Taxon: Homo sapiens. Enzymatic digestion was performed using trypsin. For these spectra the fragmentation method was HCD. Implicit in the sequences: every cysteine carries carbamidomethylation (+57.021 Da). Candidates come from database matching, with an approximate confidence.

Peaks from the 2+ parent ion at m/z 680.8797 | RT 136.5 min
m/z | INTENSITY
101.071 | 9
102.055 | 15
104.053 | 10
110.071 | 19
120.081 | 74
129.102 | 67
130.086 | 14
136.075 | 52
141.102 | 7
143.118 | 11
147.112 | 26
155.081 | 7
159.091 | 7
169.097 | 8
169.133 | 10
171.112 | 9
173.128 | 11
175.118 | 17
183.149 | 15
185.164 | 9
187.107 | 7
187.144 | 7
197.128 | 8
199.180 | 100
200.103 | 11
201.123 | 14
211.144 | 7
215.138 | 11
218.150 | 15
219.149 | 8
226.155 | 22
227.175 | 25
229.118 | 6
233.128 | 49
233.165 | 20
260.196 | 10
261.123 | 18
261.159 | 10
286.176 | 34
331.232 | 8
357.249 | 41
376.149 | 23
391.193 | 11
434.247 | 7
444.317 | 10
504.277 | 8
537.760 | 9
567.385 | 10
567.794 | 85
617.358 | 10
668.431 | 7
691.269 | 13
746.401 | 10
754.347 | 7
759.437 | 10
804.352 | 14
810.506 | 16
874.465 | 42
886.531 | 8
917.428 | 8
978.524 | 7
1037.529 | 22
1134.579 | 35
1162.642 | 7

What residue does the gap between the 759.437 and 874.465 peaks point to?
Difference 115.028, in line with aspartate (D) (residue mass 115.027).

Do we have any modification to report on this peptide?
The answer is no.

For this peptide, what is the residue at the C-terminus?
Lysine [K].

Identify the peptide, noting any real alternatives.
LIPYDWEILAK
Confidence: 99%

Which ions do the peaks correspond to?
147.112 y1
218.150 y2
331.232 y3
444.317 y4
759.437 y6
874.465 y7
1037.529 y8
1134.579 y9
567.794 y9++
227.175 b2
129.102 y1-H2O
130.086 y1-NH3
201.123 y2-NH3
199.180 a2
376.149 PYD internal
691.269 PYDWE internal
804.352 PYDWEI internal
102.055 imm E
136.075 imm Y
159.091 imm W